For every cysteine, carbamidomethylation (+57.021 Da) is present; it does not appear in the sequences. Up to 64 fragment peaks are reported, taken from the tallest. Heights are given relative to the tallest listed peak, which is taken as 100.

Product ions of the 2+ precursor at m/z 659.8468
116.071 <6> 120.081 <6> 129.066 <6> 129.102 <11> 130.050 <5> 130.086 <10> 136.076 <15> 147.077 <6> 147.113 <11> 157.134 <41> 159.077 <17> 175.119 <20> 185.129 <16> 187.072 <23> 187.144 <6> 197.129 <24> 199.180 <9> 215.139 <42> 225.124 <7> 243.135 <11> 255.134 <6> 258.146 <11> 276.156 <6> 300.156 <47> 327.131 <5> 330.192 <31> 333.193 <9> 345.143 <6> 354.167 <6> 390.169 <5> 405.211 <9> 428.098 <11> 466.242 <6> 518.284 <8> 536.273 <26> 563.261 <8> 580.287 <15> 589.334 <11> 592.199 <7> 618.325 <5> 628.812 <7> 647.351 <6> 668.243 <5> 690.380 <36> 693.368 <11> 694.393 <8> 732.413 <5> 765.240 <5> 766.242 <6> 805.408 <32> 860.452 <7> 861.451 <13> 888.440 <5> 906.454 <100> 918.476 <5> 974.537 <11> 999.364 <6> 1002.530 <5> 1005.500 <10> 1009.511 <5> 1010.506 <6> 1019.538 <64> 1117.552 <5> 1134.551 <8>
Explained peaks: [(175.12, "y(1) +R"), (405.21, "y(3) +TE"), (589.33, "y(5) +AI"), (690.38, "y(6) +T"), (805.41, "y(7) +D"), (906.45, "y(8) +T"), (1019.54, "y(9) +I"), (187.07, "b(2) +DA"), (300.16, "b(3) +I"), (888.44, "y(8)-H2O"), (159.08, "a(2)"), (157.13, "int(AI-CO)"), (185.13, "int(AI)"), (187.14, "int(IT-CO)"), (197.13, "int(IT-H2O)"), (215.14, "int(IT)")]
Potential peptides:
1. DAIITDTAITER	confident
Share of listed intensity explained: 55%; Bond coverage: 8 of 11; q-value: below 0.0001; Source protein: Uncharacterized HTH-type transcriptional regulator Rv0474 (Rv0474, P9WMH9); Protein positions: 97-108; Protein's organism: Mycobacterium tuberculosis; Residues whose order the peaks leave open: D1-A2, A8-I9, T10-E11

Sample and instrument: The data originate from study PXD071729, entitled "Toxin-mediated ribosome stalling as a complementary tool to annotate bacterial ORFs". The origin of the sample is Mycobacterium tuberculosis H37Rv. The proteins were cleaved with trypsin. The measurements were made on Orbitrap Eclipse.